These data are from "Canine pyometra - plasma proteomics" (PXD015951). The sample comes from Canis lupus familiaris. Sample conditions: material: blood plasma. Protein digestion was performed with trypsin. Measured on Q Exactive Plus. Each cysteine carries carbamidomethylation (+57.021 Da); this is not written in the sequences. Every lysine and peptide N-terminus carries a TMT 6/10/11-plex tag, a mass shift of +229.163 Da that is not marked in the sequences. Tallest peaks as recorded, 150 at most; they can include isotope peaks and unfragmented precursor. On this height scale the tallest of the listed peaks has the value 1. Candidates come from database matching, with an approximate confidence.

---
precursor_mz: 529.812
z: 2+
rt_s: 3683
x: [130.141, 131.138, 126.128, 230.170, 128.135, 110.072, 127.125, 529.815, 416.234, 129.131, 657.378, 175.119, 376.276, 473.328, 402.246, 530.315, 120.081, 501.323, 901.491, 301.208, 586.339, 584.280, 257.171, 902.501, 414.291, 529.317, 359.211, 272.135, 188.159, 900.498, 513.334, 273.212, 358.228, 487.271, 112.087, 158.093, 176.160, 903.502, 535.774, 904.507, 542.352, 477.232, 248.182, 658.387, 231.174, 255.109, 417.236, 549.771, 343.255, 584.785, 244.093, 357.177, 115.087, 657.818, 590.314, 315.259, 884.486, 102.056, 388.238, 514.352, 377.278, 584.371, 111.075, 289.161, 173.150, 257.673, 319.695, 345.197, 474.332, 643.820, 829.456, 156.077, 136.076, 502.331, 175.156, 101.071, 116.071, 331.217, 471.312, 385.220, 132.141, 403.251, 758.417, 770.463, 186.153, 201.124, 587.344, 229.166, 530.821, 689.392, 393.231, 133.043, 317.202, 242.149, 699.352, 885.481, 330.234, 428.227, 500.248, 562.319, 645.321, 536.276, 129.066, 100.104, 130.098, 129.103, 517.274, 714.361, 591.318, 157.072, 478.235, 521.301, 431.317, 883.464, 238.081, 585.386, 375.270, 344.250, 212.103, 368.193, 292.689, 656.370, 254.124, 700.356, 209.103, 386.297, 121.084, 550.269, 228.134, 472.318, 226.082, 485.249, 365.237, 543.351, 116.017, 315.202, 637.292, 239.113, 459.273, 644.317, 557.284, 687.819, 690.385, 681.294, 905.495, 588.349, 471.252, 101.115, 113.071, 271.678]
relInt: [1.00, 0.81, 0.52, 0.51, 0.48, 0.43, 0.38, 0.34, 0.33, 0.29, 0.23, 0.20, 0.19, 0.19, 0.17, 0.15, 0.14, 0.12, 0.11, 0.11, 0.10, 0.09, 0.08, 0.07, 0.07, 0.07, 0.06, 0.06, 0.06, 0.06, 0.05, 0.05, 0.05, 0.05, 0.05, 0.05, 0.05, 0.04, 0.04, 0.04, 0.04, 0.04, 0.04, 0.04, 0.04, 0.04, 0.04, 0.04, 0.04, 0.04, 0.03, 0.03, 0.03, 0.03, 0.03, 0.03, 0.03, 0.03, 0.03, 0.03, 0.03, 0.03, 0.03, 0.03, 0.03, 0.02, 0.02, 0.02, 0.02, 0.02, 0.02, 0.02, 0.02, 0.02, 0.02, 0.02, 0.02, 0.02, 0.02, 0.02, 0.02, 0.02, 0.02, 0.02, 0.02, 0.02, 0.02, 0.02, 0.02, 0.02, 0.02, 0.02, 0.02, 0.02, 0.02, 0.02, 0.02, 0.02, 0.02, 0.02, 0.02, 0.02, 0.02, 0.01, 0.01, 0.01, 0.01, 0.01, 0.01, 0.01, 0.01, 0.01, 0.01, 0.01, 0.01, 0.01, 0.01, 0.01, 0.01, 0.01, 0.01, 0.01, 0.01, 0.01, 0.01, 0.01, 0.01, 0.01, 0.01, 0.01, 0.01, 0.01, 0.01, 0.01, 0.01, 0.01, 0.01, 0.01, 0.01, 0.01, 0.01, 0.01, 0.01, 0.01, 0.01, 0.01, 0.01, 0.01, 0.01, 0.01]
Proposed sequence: ALQDINR
Confidence in the match: 99%
Bonds covered: 6 of 6
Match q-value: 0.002
Measured neutral mass: 1057.609 Da
Termini: one end was not made by the enzyme
Assignments:
| m/z | ion |
|---|---|
| 101.071 | immonium Q |
| 112.087 | immonium R-NH3 |
| 126.128 | tag reporter |
| 127.125 | tag reporter |
| 128.135 | tag reporter |
| 129.131 | tag reporter |
| 130.141 | tag reporter |
| 131.138 | tag reporter |
| 132.141 | tag reporter isotope |
| 158.093 | y1-NH3 |
| 175.119 | y1 |
| 230.170 | cleaved tag |
| 231.174 | cleaved tag isotope |
| 272.135 | y2-NH3 |
| 273.212 | a1 |
| 289.161 | y2 |
| 301.208 | b1 |
| 357.177 | internal LQD |
| 385.220 | y3-NH3 |
| 386.297 | a2 |
| 402.246 | y3 |
| 403.251 | y3 isotope |
| 414.291 | b2 |
| 500.248 | y4-NH3 |
| 514.352 | a3 |
| 517.274 | y4 |
| 521.301 | precursor-NH3^2+ |
| 529.815 | precursor^2+ |
| 530.315 | precursor^2+ isotope |
| 530.821 | precursor^2+ 2nd isotope |
| 542.352 | b3 |
| 543.351 | b3 isotope |
| 657.378 | b4 |
| 658.387 | b4 isotope |
| 758.417 | y6 |
| 770.463 | b5 |